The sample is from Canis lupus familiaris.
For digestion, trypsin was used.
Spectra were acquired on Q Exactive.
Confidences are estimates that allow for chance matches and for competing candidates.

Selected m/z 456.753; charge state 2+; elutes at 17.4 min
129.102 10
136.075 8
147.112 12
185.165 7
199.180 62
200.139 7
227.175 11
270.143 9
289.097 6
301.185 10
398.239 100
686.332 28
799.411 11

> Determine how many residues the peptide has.
8 residues in total.

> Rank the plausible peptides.
ILC[Carbamidomethyl]QPPGK (secure, 99%)

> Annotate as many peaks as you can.
y1 +K 147.11; y3 +PG 301.19; y4 +P 398.24; y6 +C[Carbamidomethyl]Q 686.33; y7 +L 799.41; b2 +IL 227.18; y1-H2O 129.10; a2 199.18; int C[Carbamidomethyl]Q 289.10